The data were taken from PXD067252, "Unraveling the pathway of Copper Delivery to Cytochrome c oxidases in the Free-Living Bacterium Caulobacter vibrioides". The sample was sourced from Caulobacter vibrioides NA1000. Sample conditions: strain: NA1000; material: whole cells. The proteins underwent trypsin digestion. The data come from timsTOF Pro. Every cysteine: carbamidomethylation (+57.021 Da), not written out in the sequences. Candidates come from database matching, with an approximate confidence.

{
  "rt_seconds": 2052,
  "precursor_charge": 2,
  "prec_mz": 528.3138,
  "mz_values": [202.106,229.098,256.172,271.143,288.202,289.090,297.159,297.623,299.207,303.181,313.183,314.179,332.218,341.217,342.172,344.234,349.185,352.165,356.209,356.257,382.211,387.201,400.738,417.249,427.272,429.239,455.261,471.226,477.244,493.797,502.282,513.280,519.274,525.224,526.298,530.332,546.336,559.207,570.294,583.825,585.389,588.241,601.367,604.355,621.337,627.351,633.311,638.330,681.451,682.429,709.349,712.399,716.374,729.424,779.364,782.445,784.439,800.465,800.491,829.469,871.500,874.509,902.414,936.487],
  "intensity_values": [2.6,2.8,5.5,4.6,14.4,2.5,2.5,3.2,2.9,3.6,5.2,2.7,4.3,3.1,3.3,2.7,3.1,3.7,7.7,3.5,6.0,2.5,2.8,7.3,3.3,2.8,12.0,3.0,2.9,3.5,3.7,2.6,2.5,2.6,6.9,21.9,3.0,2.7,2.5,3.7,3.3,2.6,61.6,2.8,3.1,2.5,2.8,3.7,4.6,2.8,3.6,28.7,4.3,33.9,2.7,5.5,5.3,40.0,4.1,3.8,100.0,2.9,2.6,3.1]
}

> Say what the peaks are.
{"y2": 288.202, "y6-H2O 2+": 356.209, "y7 2+": 400.738, "y3": 417.249, "b5": 455.261, "b6": 526.298, "y4": 530.332, "y5": 601.367, "y6-NH3": 712.399, "y6": 729.424, "y7-H2O": 782.445, "y7": 800.465, "y8": 871.500}

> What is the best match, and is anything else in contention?
ALAAQALELR
Chance of being right: 99%

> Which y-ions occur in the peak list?
y2, y3, y4, y5, y6, y7 and y8.

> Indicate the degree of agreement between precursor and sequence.
The calculated m/z comes out at 528.3140, for an error of -0.4 ppm.

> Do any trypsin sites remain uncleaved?
Missed sites: 0.